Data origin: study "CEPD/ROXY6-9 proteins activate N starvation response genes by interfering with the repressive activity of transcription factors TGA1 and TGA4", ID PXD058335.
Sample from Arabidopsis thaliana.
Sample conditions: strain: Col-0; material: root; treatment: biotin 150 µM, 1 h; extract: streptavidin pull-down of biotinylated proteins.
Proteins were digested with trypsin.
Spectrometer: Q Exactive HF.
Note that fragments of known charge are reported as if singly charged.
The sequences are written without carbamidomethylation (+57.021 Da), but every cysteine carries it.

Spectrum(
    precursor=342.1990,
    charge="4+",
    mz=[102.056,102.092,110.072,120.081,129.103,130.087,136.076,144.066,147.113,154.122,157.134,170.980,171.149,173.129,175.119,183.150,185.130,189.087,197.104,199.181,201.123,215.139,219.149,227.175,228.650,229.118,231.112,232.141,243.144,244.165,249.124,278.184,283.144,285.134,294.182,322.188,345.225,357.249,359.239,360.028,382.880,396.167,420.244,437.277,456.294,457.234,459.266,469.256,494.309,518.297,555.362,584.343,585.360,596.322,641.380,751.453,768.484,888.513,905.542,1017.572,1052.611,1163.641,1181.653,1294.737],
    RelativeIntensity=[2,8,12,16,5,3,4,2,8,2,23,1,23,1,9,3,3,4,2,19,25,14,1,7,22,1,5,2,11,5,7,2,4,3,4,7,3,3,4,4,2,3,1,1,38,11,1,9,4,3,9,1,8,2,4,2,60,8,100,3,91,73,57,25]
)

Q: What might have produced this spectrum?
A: ALEFHGRPLLGR
Reliability: 99%

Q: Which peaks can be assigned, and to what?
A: 175.12 -> y(1), 232.14 -> y(2), 345.23 -> y(3), 555.36 -> y(5), 278.18 -> y(5) 2+, 768.48 -> y(7), 905.54 -> y(8), 1052.61 -> y(9), 1181.65 -> y(10), 1294.74 -> y(11), 185.13 -> b(2), 751.45 -> y(7)-NH3, 888.51 -> y(8)-NH3, 518.30 -> y(9)-NH3 2+, 1163.64 -> y(10)-H2O, 157.13 -> a(2), 199.18 -> int. LL-CO, 227.18 -> int. LL, 285.13 -> int. FH, 102.06 -> imm E, 110.07 -> imm H, 120.08 -> imm F